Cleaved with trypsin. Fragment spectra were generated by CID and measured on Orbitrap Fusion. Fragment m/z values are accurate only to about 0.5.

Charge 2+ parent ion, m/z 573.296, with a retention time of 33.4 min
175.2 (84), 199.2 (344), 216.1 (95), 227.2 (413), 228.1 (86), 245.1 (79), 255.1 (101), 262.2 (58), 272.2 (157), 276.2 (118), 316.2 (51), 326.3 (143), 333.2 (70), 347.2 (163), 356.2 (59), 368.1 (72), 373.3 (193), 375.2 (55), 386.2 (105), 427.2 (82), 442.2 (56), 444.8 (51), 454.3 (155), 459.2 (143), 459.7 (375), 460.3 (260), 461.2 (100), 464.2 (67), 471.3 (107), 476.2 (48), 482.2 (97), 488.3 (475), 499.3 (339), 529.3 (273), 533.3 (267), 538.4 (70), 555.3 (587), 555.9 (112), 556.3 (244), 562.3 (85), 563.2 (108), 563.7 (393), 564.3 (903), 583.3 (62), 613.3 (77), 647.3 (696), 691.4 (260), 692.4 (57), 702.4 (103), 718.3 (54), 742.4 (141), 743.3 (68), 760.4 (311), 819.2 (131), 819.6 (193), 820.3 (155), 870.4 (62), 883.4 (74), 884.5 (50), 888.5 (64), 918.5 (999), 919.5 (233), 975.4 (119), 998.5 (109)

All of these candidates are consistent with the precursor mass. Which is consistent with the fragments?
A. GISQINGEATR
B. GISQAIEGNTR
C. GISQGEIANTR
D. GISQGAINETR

A, i.e. GISQINGEATR. b and y ions matched: 15 for A, 9 for B, 10 for C and 9 for D.

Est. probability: 99%
Peak identities: 175.2 (y1+), 276.2 (y2+), 347.2 (y3+), 368.1 (b4-H2O+), 386.2 (b4+), 444.8 (y8++), 459.2 (y4-NH3+), 471.3 (a5+), 476.2 (y4+), 488.3 (y9++), 499.3 (b5+), 533.3 (y5+), 564.3 (precursor-H2O++), 613.3 (b6+), 647.3 (y6+), 742.4 (y7-H2O+), 760.4 (y7+), 870.4 (b9+), 888.5 (y8+), 975.4 (y9+)